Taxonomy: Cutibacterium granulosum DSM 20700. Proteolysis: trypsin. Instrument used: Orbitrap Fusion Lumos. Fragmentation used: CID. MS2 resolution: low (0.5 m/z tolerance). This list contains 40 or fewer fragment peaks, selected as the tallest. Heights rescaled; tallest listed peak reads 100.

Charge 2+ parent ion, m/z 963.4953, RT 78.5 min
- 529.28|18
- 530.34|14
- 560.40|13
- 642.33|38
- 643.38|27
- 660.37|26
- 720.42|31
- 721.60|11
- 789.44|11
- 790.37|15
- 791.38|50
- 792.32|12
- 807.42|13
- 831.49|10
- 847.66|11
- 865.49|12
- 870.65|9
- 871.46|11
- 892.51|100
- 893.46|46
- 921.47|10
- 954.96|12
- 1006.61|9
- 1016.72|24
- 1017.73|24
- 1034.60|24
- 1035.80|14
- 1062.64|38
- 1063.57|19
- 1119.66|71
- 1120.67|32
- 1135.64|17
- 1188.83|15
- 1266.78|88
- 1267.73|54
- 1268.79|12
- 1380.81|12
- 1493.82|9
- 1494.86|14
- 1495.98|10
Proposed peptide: SVFVNIFGGITAC(+57.02)DQVAK
Probability correct: 0.99
Close rivals: none in contention
PTMs: carbamidomethylation on C13
Calculated monoisotopic mass: 1924.9717 Da
Precursor mass error: +2.3 ppm
Cleavages seen: 10 of 17
Source protein: Succinate--CoA ligase [ADP-forming] subunit beta (sucC, U1FB21)
Location: 312-329
Taxon: Cutibacterium granulosum
Ions assigned:
529.28 → b5-H2O
560.40 → y5
642.33 → b6-H2O
660.37 → b6
720.42 → y6
721.60 → y6 13C
789.44 → b7-H2O
790.37 → b7-NH3
791.38 → y7
792.32 → y7 13C
807.42 → b7
847.66 → b8-NH3
870.65 → y16(2+)
892.51 → y8
893.46 → y8 13C
921.47 → b9
1006.61 → a10
1016.72 → b10-H2O
1017.73 → b10-NH3
1034.60 → b10
1062.64 → y10
1063.57 → y10 13C
1119.66 → y11
1120.67 → y11 13C
1135.64 → b11
1188.83 → b12-H2O
1266.78 → y12
1267.73 → y12 13C
1493.82 → y14